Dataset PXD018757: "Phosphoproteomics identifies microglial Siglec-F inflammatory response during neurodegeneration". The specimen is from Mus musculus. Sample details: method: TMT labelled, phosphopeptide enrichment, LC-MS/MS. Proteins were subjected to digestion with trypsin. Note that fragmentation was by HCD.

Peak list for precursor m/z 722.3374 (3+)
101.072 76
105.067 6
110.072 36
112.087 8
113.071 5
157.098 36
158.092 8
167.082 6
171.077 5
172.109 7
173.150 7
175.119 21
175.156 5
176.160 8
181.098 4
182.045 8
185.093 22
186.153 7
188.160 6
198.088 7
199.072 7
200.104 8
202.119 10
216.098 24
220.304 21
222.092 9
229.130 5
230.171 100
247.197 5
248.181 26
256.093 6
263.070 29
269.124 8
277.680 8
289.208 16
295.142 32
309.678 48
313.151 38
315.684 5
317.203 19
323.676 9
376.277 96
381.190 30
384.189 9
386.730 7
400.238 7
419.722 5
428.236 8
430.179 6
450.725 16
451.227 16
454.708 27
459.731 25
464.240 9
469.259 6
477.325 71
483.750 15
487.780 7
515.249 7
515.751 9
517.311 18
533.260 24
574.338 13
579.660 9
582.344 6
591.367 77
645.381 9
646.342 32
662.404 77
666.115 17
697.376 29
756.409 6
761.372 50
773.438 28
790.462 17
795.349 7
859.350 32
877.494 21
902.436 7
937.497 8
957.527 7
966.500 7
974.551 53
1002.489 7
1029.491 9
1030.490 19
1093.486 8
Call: [TMT6plex]-SM[Oxidation]S[Phospho]LDM[Oxidation]GQPSQANTK[TMT6plex]
Confidence in the match: 0.98
Next best: none close
Mods: a TMT 6/10/11-plex tag on the N-terminus, oxidation on M2, phosphorylation on S3, oxidation on M6 and a TMT 6/10/11-plex tag on K15
Elemental formula: C79[13C]8H148N21[15N]2O34PS2
Intensity explained: 56%
Cleavages seen: 10 of 14
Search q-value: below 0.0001
Taxon: Mus musculus
Neutral mass: 2163.990 Da
Ion assignments: imm. Q (101.072), cleaved tag (230.171), a1 (289.208), int(QPS-H2O) (295.142), int(QPS) (313.151), b1 (317.203), y1 (376.277), int(PSQA) (384.189), y5-H2O(2+) (386.730), b2-CH4SO (400.238), int(M[Oxidation]GQP) (430.179), b2 (464.240), y2 (477.325), y7(2+) (487.780), b3-H3PO4 (533.260), y3-NH3 (574.338), y3 (591.367), y4-NH3 (645.381), b4-H3PO4 (646.342), y4 (662.404), b5-H3PO4 (761.372), y5-NH3 (773.438), y5 (790.462), b5-CH4SO (795.349), b5 (859.350), y6 (877.494), y7-NH3 (957.527), y7 (974.551), b8-H3PO4 (1093.486)